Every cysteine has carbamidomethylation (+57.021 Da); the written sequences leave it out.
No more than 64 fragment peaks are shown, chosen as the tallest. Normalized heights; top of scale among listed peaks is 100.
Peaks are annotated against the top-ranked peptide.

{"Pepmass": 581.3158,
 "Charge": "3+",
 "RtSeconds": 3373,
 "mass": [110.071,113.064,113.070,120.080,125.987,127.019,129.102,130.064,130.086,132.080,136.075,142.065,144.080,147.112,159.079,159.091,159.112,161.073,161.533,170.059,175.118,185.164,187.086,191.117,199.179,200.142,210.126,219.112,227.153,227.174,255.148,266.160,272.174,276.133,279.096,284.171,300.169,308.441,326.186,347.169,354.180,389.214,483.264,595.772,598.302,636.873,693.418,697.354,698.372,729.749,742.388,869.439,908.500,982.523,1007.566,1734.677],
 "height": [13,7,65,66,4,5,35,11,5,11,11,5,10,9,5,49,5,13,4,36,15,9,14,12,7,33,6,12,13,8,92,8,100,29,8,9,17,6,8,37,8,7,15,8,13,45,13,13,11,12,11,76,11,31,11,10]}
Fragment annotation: y1 147.11, y2 284.17, y4 483.26, y5 598.30, y6 697.35, y8 869.44, y9 982.52, b2 300.17, y1-H2O 129.10, y1-NH3 130.09, y2-H2O 266.16, b6-NH3 742.39, a2 272.17, internal-AFQ 347.17, internal-FQI 389.21, imm H 110.07, imm F 120.08, imm W 159.09
Ranked matches:
* WIAFQILTAVDQAHK at M+1 (0.90)
Chemical formula: C82H125N21O21
Calculated mass: 1739.9359 Da
Bonds covered: 8 of 14
Protein match: Phosphoinositide 3-kinase regulatory subunit 4 (PIK3R4, Q99570)

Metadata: Derived from Homo sapiens. Protein cleavage by trypsin. Tandem mass spectra were obtained by HCD.